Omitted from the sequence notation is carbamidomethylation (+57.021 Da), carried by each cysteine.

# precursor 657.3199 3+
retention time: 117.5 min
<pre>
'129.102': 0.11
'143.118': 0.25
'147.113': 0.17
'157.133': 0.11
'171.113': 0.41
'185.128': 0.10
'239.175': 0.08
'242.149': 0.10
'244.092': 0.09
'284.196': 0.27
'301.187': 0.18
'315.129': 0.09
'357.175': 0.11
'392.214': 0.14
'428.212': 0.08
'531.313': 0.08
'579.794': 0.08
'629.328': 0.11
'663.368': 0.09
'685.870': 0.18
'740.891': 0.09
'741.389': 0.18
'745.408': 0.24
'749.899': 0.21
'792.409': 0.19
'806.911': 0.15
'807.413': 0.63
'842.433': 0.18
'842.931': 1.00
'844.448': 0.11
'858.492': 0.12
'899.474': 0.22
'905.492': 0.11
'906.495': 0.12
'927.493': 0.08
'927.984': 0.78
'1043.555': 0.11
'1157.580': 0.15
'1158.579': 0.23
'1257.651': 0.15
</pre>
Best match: VDTAYSAMDSAIDVVGDIK - 60%
Precursor neutral mass: 1968.938 Da
Interpreted peaks:
<pre>
'129.102': 0.11 y1-H2O
'143.118': 0.25 ?
'147.113': 0.17 y1
'157.133': 0.11 ?
'171.113': 0.41 ?
'185.128': 0.10 ?
'239.175': 0.08 ?
'242.149': 0.10 ?
'244.092': 0.09 ?
'284.196': 0.27 ?
'301.187': 0.18 ?
'315.129': 0.09 ?
'357.175': 0.11 ?
'392.214': 0.14 ?
'428.212': 0.08 ?
'531.313': 0.08 y5
'579.794': 0.08 ?
'629.328': 0.11 ?
'663.368': 0.09 ?
'685.870': 0.18 ?
'740.891': 0.09 ?
'741.389': 0.18 ?
'745.408': 0.24 y7
'749.899': 0.21 ?
'792.409': 0.19 ?
'806.911': 0.15 ?
'807.413': 0.63 ?
'842.433': 0.18 ?
'842.931': 1.00 ?
'844.448': 0.11 ?
'858.492': 0.12 y8
'899.474': 0.22 ?
'905.492': 0.11 ?
'906.495': 0.12 ?
'927.493': 0.08 ?
'927.984': 0.78 ?
'1043.555': 0.11 ?
'1157.580': 0.15 ?
'1158.579': 0.23 ?
'1257.651': 0.15 ?
</pre>
Apparently also in the isolation window: LGLADQLVDHIEATVSSAK/3 at m/z 656.35, with 171.113 (b2), 284.196 (b3), 392.214 (y4), 663.368 (y7), 792.409 (y8), 905.492 (y9), 1157.580 (y11)

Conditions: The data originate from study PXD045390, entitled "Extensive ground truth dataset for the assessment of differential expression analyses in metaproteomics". Digestion of the proteins employed trypsin. The instrument was Orbitrap Exploris 480, and the fragmentation method was HCD.